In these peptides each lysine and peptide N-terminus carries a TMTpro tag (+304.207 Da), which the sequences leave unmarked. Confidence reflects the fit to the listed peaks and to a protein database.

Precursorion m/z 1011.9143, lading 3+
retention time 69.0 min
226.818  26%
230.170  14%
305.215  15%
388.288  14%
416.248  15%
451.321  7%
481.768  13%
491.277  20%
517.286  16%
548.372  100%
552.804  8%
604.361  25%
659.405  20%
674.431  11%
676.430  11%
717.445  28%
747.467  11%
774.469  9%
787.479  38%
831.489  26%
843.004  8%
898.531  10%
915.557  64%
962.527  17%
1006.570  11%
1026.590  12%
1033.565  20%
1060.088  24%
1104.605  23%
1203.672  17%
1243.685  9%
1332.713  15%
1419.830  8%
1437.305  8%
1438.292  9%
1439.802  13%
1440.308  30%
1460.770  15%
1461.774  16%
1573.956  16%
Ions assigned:
- y1, 451.321
- y2, 548.372
- y3, 676.430
- y4, 747.467
- y6, 915.557
- y7 2+, 674.431
- y9, 1573.956
- y9 2+, 787.479
- b2, 491.277
- b3, 604.361
- b4, 717.445
- b5, 774.469
- b6, 831.489
- b7, 962.527
- b8, 1033.565
- b9, 1104.605
- b10, 1203.672
- b11, 1332.713
- b12, 1460.770
- b15 2+, 1060.088
- b19 2+, 1243.685
- y3-NH3, 659.405
- y6-NH3, 898.531
- y10-NH3 2+, 843.004
- cleaved tag, 305.215
- b12 13C, 1461.774
Top candidate: GEILGGMAAVEQPEKPAAQPK [99%]
Calculated monoisotopic mass: 3032.7150 Da | Intensity explained: 74% | Observed mass: 3032.721 Da | Order not shown by the fragments: G1-E2, P13-E14, P16-A17

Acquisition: Proteins were subjected to digestion with trypsin. Tandem mass spectra were obtained on Orbitrap Fusion Lumos.